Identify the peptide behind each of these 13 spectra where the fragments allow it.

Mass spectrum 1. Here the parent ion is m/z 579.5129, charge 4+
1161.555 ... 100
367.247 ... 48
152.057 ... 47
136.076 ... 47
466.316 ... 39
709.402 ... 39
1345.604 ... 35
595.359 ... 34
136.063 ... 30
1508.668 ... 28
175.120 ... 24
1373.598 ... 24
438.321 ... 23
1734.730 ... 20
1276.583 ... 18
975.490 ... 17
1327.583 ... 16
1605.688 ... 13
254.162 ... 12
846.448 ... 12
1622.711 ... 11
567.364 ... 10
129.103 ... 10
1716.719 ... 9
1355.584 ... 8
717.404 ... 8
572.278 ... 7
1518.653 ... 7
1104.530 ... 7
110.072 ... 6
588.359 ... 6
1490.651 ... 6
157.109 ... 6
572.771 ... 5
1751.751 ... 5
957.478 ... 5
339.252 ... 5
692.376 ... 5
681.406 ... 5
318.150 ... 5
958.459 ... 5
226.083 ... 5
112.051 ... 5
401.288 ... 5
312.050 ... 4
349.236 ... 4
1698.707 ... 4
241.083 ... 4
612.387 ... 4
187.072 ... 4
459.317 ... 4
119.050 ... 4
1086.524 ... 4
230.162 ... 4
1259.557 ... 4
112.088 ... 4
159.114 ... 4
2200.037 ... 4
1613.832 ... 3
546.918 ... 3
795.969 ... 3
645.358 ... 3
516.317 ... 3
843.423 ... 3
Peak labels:
175.120  y1 +R
459.317  y3 +KR
230.162  y3++
588.359  y4 +E
717.404  y5 +E
846.448  y6 +E
975.490  y7 +E
1104.530  y8 +E
1161.555  y9 +G
1276.583  y10 +D
254.162  b2 +RP
367.247  b3 +L
466.316  b4 +V
595.359  b5 +E
709.402  b6 +N
157.109  y1-H2O
957.478  y7-H2O
958.459  y7-NH3
1086.524  y8-H2O
572.278  y9-H2O++
572.771  y9-NH3++
1259.557  y10-NH3
1345.604  y11-H3PO4
1508.668  y12-H3PO4
1622.711  y13-H3PO4
1751.751  y14-H3PO4
349.236  b3-H2O
692.376  b6-NH3
339.252  a3
438.321  a4
567.364  a5
681.406  a6
187.072  internal GE
112.088  immonium R-NH3
136.076  immonium Y
Top candidate: RPLVENYS(+79.97)DGEEEEEKRR 0.99
Protein match: ubiquitinyl hydrolase 1 (A0A913YKI1) | Taxon: Exaiptasia diaphana

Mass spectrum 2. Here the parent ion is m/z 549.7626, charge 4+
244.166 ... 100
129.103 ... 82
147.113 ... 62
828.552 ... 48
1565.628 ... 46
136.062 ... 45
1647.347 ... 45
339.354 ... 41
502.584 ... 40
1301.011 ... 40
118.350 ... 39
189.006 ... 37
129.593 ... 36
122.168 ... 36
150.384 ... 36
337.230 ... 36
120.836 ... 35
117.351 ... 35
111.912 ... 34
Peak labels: -
Top candidate: unidentified

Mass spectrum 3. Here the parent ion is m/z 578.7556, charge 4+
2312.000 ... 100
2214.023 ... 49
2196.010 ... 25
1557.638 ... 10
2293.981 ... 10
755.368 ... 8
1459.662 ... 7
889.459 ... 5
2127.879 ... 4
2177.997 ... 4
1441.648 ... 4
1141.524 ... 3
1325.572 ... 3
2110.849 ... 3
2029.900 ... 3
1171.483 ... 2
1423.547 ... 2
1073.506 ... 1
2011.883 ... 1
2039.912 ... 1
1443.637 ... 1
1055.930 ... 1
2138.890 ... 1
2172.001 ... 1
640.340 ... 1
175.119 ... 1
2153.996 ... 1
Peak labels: -
Top candidate: no reliable match

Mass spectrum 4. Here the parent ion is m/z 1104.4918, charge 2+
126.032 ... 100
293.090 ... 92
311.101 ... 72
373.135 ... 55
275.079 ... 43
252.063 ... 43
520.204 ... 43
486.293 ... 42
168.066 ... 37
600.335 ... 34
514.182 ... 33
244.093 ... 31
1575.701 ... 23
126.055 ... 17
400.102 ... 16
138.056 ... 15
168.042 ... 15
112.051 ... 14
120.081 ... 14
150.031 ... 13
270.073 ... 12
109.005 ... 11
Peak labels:
486.293  y4
600.335  y5 +N
1575.701  y13
244.093  b2 +NE
373.135  b3 +E
520.204  b4 +F
120.081  immonium F
Top candidate: NEEFLSTSSEY(+79.97)IQNPELK 0.60; or NEEFLSTSS(+79.97)EYIQNPELK 0.10; or NEEFLS(+79.97)TSSEYIQNPELK 0.10; or NEEFLSTS(+79.97)SEYIQNPELK 0.05
Positional isomers that this scan does not fully resolve.
Protein match: Interferon-induced protein 44-like (A0A913Y6I6) | Taxon: Exaiptasia diaphana

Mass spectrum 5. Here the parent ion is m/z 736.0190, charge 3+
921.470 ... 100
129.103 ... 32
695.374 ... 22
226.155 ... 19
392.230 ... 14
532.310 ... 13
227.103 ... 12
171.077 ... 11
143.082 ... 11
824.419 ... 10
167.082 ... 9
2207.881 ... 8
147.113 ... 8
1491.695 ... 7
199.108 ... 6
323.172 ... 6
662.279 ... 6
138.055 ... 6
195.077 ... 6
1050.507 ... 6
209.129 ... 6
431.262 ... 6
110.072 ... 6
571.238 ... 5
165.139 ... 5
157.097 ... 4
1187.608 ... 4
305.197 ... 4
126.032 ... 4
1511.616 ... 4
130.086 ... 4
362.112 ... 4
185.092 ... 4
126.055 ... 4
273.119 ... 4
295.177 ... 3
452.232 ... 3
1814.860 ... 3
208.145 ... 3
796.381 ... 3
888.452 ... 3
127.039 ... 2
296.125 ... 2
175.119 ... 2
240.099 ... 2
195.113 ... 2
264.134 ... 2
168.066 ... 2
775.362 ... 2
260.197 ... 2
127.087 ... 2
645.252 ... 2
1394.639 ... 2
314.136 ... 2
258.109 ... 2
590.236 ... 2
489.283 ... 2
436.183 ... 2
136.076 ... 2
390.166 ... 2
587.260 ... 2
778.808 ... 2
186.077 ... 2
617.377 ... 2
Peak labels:
147.113  y1 +K
260.197  y2 +I
431.262  y4 +GN
532.310  y5 +T
695.374  y6 +Y
824.419  y7 +E
921.470  y8 +P
1050.507  y9 +E
1394.639  y12 +SEQ
1491.695  y13 +P
226.155  b2 +KP
587.260  b5 +PS(+79.97)P
129.103  y1-H2O
130.086  y1-NH3
452.232  y8-H2O++
208.145  b2-H2O
209.129  b2-NH3
305.197  b3-H2O
392.230  b4-H3PO4
489.283  b5-H3PO4
617.377  b6-H3PO4
1187.608  b11-H3PO4
157.097  internal PS-CO
167.082  internal PS-H2O
185.092  internal PS
195.113  internal PP
199.108  internal EP-CO
227.103  internal EP
240.099  internal EQ-H2O
258.109  internal EQ
273.119  internal TGN
296.125  internal PSE-H2O
314.136  internal PSE
362.112  internal PPS(+79.97)
390.166  internal PEY
436.183  internal YTGN
571.238  internal PSEQE
662.279  internal PEYTGN
136.076  immonium Y
Top candidate: KPPS(+79.97)PKPSEQEPEYTGNIK 0.99

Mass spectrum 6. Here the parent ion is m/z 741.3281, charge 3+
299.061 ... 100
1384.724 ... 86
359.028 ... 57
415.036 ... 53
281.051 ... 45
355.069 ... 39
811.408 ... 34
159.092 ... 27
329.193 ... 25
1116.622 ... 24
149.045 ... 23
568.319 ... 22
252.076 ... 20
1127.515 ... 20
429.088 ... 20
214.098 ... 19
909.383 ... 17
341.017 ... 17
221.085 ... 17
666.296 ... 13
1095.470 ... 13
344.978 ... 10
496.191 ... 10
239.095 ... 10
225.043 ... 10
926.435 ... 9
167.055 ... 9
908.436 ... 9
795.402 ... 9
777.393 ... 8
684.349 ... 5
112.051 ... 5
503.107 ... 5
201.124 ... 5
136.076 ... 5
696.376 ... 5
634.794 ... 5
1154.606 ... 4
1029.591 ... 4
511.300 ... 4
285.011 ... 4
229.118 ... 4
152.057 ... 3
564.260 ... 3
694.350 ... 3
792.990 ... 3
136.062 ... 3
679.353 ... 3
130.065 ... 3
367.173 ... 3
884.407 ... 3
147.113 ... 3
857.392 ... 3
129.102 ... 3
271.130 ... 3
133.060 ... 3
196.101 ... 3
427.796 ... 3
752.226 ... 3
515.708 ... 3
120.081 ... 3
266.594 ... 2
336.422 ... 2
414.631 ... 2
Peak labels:
329.193  y3 +PGR
496.191  y4 +S(+79.97)
666.296  y6 +GL
909.383  y8 +DQ
1095.470  y9 +W
367.173  b4
694.350  b7 +VDL
795.402  b8 +T
926.435  b9 +M
1127.515  b11 +NS
564.260  b11++
511.300  y5-H3PO4
568.319  y6-H3PO4
696.376  y7-H3PO4
811.408  y8-H3PO4
777.393  b8-H2O
908.436  b9-H2O
159.092  immonium W
Top candidate: TAGHVDLTMNSWDQGLS(+79.97)PGR 0.99
Protein match: Tight junction protein ZO-1-like (A0A913X555) | Taxon: Exaiptasia diaphana

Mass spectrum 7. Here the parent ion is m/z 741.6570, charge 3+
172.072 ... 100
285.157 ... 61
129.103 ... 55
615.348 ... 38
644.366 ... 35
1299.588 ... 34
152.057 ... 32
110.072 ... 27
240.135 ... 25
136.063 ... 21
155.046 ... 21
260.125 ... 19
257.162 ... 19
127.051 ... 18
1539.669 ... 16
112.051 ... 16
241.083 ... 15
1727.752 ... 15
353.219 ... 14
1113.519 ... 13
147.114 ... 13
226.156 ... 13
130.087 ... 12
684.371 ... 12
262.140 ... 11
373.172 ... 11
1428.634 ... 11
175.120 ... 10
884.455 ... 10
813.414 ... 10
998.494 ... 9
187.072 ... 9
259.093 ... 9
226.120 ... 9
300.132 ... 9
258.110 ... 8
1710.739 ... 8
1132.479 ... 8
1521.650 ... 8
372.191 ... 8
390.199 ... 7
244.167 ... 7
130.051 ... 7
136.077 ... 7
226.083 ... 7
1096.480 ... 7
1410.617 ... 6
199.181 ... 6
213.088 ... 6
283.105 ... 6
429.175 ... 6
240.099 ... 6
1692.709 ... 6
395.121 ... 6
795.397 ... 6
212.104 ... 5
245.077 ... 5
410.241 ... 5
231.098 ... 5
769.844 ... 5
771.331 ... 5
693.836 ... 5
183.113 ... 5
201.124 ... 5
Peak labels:
147.114  y1 +K
262.140  y2 +D
390.199  y3 +Q
615.348  y5 +PK
1096.480  y9
172.072  b2 +GN
285.157  b3 +L
129.103  y1-H2O
130.087  y1-NH3
372.191  y3-H2O
373.172  y3-NH3
684.371  y6-H3PO4
813.414  y7-H3PO4
884.455  y8-H3PO4
998.494  y9-H3PO4
1113.519  y10-H3PO4
1299.588  y12-H3PO4
1428.634  y13-H3PO4
1727.752  y16-H3PO4
155.046  b2-NH3
257.162  a3
187.072  internal EG
226.156  internal PK
240.099  internal QE-H2O
245.077  internal ED
258.110  internal QE
300.132  internal GNQ
429.175  internal GNQE
Top candidate: GNLLGNQEGEDNAES(+79.97)PKQDK 0.99
Protein match: SCD domain-containing protein (A0A913YTU2) | Taxon: Exaiptasia diaphana

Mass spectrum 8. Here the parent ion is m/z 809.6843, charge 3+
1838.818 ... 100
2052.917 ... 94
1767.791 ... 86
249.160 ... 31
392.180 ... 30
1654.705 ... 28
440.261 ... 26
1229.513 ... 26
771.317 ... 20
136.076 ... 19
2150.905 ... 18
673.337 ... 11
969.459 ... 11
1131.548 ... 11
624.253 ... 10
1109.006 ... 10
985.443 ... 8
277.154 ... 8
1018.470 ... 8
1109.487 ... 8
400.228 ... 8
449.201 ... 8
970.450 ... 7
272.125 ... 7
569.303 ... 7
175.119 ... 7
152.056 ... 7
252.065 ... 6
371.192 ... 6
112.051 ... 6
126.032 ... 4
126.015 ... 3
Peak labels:
175.119  y1 +R
440.261  y4 +PAP
569.303  y5 +E
2150.905  y18
277.154  b2 +IY
392.180  b3 +D
1654.705  y14-H3PO4
1767.791  y15-H3PO4
1838.818  y16-H3PO4
2052.917  y18-H3PO4
249.160  a2
449.201  internal YDVA
136.076  immonium Y
Top candidate: IYDVALS(+79.97)DDEDHEYIEPAPR 0.70; or IYDVALSDDEDHEY(+79.97)IEPAPR 0.20
Positional isomers that this scan does not fully resolve.
Protein match: SAM domain-containing protein (A0A913WVZ1) | Taxon: Exaiptasia diaphana

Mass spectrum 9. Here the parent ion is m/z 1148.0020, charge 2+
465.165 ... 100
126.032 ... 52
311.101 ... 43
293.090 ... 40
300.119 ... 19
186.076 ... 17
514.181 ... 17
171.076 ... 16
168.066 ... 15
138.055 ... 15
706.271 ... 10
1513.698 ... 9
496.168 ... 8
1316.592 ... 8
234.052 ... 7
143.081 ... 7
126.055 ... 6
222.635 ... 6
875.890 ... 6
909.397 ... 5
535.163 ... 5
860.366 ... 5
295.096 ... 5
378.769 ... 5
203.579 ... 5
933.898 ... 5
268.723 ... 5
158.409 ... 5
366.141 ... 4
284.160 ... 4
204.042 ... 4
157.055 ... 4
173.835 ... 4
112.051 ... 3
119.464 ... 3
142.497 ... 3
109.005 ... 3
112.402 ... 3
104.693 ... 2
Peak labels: -
Top candidate: unidentified

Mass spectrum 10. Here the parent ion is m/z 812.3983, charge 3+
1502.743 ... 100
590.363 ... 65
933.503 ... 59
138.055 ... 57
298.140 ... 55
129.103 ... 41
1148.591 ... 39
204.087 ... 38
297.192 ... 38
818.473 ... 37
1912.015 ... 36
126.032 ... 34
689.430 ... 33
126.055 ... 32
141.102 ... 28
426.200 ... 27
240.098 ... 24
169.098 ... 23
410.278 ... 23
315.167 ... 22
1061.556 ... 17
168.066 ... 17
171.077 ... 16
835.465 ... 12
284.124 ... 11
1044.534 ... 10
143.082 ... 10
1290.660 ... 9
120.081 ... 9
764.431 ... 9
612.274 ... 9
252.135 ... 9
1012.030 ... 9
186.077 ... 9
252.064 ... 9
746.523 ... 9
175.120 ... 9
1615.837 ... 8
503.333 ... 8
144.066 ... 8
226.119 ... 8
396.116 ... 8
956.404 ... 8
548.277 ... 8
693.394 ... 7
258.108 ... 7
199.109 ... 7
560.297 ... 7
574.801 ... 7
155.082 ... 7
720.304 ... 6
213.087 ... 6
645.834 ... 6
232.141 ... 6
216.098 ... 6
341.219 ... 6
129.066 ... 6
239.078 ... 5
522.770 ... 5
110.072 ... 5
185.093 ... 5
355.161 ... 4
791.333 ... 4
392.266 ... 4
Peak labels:
503.333  y4
590.363  y5 +S
689.430  y6 +V
818.473  y7 +E
933.503  y8 +D
1061.556  y9 +Q
1148.591  y10 +S
574.801  y10++
1290.660  y12 +AA
645.834  y12++
1502.743  y14 +PD
1615.837  y15 +L
1912.015  y18 +PAK
396.116  b3 +S(+79.97)VE
129.103  y1-H2O
1044.534  y9-NH3
522.770  y9-NH3++
1012.030  y19-NH3++
169.098  b2-H3PO4
298.140  b3-H3PO4
426.200  b4-H3PO4
835.465  b8-H3PO4
239.078  a2
143.082  internal AA
185.093  internal PD-CO
213.087  internal PD
216.098  internal SQ
226.119  internal QP
240.098  internal EQ-H2O
258.108  internal EQ
284.124  internal PDA
297.192  internal PAK
355.161  internal EQP
410.278  internal PAKL
Top candidate: S(+79.97)VEQPAKLPDAASQDEVSSLRK 0.99
Protein match: SH3 domain-containing protein (A0A913WQF3) | Taxon: Exaiptasia diaphana

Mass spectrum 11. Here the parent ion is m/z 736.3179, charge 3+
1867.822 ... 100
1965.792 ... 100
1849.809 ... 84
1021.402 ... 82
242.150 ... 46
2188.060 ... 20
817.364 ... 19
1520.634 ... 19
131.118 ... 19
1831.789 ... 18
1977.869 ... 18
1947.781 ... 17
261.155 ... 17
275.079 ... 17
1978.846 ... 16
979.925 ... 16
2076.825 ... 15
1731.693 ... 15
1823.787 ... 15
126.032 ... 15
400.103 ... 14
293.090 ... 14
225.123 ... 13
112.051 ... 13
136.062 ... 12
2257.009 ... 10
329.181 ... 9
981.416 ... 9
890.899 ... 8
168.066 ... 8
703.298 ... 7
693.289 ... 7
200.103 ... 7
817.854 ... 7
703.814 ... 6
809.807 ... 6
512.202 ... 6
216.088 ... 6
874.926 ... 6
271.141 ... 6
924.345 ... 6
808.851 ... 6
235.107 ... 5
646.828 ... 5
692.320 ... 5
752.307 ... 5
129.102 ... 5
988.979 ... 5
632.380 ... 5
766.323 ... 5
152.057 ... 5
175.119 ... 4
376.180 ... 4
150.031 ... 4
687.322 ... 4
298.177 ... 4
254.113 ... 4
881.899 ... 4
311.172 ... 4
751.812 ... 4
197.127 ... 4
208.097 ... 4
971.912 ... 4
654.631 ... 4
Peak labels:
261.155  y2 +NK
376.180  y3 +D
632.380  y5 +KK
809.807  y13++
1731.693  y14 +L
1965.792  y16 +SF
242.150  b2 +IQ
329.181  b3 +S
129.102  y1-H2O
703.298  y12-H3PO4++
1520.634  y13-H3PO4
817.364  y14-H3PO4++
890.899  y15-H3PO4++
1867.822  y16-H3PO4
1947.781  y16-H2O
2076.825  y17-NH3
225.123  b2-NH3
311.172  b3-H2O
235.107  internal SF
Top candidate: IQSFLDTS(+79.97)DDEEDKKDNK 0.50; or IQSFLDT(+79.97)SDDEEDKKDNK 0.35
Positional isomers that this scan does not fully resolve.
Protein match: Uncharacterized protein (A0A913Y9T8) | Taxon: Exaiptasia diaphana

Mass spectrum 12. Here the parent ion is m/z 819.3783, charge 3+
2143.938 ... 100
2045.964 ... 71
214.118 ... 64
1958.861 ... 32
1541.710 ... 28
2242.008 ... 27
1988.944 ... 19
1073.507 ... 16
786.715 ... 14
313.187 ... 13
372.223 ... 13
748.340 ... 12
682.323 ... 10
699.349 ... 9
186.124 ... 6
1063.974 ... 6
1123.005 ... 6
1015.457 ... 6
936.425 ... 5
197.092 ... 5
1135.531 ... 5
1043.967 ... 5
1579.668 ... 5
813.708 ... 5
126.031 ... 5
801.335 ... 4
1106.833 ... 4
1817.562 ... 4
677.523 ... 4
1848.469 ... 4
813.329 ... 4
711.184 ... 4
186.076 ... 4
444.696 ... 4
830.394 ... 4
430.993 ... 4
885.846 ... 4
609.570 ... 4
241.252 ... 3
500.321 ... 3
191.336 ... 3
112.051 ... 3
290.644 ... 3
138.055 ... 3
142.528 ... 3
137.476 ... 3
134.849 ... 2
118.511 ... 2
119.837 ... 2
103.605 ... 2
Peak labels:
372.223  y3 +PQK
500.321  y4 +K
1541.710  y14
936.425  y17++ +NTD
1958.861  y18 +S
1015.457  y19++ +A
1043.967  y20++ +G
2143.938  y21 +G
214.118  b2 +VN
313.187  b3 +V
699.349  b8
1063.974  y21-NH3++
197.092  b2-NH3
682.323  b8-NH3
748.340  b17-H2O++
186.124  a2
786.715  precursor-H3PO4+++
813.708  precursor-NH3+++
Top candidate: VNVGGASNTDGPSRGSGEY(+79.97)AKPQK 0.75; or VNVGGASNTDGPSRGS(+79.97)GEYAKPQK 0.10; or VNVGGASNTDGPS(+79.97)RGSGEYAKPQK 0.05
Positional isomers that this scan does not fully resolve.

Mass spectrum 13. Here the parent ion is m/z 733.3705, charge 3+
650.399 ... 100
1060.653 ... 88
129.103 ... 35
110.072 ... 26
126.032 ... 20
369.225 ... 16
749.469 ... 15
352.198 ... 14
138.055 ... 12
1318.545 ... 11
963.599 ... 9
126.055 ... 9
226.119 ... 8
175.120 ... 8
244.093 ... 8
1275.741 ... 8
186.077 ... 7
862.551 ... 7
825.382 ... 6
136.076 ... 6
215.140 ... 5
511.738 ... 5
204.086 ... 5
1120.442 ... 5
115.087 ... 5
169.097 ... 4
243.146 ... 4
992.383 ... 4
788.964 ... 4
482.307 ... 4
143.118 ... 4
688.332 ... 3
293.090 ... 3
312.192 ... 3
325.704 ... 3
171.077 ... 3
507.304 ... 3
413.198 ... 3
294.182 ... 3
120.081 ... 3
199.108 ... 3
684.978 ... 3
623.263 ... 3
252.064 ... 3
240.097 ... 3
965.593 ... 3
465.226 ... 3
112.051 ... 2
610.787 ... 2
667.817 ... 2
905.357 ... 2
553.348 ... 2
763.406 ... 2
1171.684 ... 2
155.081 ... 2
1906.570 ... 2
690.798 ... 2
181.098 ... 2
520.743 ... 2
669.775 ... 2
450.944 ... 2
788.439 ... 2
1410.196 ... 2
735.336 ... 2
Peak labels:
175.120  y1 +R
369.225  y3 +PP
482.307  y4 +L
553.348  y5 +A
650.399  y6 +P
325.704  y6++
749.469  y7 +V
862.551  y8 +I
963.599  y9 +T
1060.653  y10 +P
1275.741  y12 +SQ
243.146  b2 +KN
352.198  y3-NH3
1171.684  y11-NH3
226.119  b2-NH3
688.332  b7-H3PO4
825.382  b8-H3PO4
905.357  b8-H2O
413.198  b8-H3PO4++
992.383  b9-H2O
1120.442  b10-H2O
520.743  b10-H3PO4++
1318.545  b12-H2O
169.097  internal PA
181.098  internal PT-H2O
199.108  internal PT
215.140  internal TI
294.182  internal PTI-H2O
312.192  internal PTI
110.072  immonium H
Top candidate: KNSS(+79.97)TSTHSQPTIVPALPPR 0.30; or KNS(+79.97)STSTHSQPTIVPALPPR 0.25; or KNSSTS(+79.97)THSQPTIVPALPPR 0.25; or KNSST(+79.97)STHSQPTIVPALPPR 0.10
Positional isomers that this scan does not fully resolve.
Protein match: non-specific serine/threonine protein kinase (A0A913XQ92) | Taxon: Exaiptasia diaphana

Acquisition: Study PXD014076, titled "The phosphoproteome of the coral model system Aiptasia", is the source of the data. The specimen is from Exaiptasia diaphana. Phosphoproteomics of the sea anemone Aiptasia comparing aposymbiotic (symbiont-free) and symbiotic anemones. The digestion used trypsin. Charge deconvolution was applied to those fragments whose charge was readable.